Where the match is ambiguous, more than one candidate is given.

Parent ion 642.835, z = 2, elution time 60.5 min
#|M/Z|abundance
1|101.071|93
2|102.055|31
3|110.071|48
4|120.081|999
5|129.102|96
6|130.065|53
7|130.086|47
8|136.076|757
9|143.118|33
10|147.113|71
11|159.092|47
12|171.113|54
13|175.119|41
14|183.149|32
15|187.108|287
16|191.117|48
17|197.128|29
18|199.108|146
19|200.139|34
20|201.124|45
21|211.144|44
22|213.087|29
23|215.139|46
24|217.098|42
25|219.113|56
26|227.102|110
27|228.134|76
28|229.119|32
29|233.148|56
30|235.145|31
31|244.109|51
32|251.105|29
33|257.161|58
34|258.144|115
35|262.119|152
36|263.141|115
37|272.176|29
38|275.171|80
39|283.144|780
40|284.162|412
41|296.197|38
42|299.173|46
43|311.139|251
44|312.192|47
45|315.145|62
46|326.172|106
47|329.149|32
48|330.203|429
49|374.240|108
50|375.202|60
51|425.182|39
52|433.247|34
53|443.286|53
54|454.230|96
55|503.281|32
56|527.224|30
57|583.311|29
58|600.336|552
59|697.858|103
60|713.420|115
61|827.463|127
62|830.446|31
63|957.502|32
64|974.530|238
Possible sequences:
  FYFNLPEVQK: 99%
Mods: none | Molecular formula: C63H89N13O16 | Bond coverage: 8 of 9 | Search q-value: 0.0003 | Order not fixed by the main ion series: F1-Y2
Ions assigned: 120.08 (imm(F)), 283.14 (a2), 136.08 (imm(Y)), 600.34 (y5), 311.14 (b2), 974.53 (y8), 262.12 (internal FN), 199.11 (internal PE-CO), 827.46 (y7), 713.42 (y6), 258.14 (y2-NH3), 227.10 (internal PE), 374.24 (y3), 326.17 (internal PEV), 129.10 (y1-H2O), 454.23 (internal NLPE), 101.07 (imm(Q)), 275.17 (y2), 228.13 (internal NL), 147.11 (y1), 375.20 (internal FNL), 257.16 (y2-H2O), 130.09 (y1-NH3), 201.12 (internal EV-CO), 211.14 (internal LP), 425.18 (internal YFN), 200.14 (internal NL-CO), 183.15 (internal LP-CO), 503.28 (y4), 957.50 (y8-NH3), 229.12 (internal EV), 102.06 (imm(E)), 583.31 (y5-NH3)

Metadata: Proteins were digested with trypsin. The fragmentation method was HCD, and the measurements were made on Q Exactive.